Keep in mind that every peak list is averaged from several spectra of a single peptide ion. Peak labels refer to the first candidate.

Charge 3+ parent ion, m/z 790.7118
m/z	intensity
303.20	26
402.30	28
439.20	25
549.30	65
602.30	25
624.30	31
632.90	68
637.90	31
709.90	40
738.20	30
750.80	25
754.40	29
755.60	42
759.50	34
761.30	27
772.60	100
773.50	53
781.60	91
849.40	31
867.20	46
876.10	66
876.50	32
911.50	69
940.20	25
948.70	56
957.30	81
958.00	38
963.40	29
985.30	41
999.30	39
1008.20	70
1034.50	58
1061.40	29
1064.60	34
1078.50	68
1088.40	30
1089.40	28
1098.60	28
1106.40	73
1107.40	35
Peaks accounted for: {"303.20": "y2", "402.30": "y3", "549.30": "y4", "849.40": "y7", "963.40": "y8", "1078.50": "y9", "632.90": "y11²⁺", "754.40": "y14²⁺", "876.10": "y16²⁺", "957.30": "y17²⁺", "1008.20": "y18²⁺", "1064.60": "y19²⁺", "1106.40": "b10", "761.30": "b14²⁺", "911.50": "b17²⁺", "985.30": "b18²⁺", "1034.50": "b19²⁺", "1098.60": "b20²⁺", "1061.40": "y9-NH3", "439.20": "b4-H2O", "602.30": "b5-H2O", "1088.40": "b10-H2O", "637.90": "b12-H2O²⁺", "1107.40": "b10 13C"}
Likeliest peptide: EILTYENSGVSVDNGNEFVQR
ID confidence: very strong, 99%
Alternative assignments: n/a
Mods: none | Monoisotopic mass: 2369.1135 Da | Share of listed intensity explained: 60% | Bond coverage: 13 of 20 | Order not fixed by the main ion series: E1-I2, E6-N7, S8-V10, S11-V12, G15-E17

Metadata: Species: Schizosaccharomyces pombe. The method of fragmentation was CID. Fragments were measured at unit resolution, so match them within 0.5 m/z.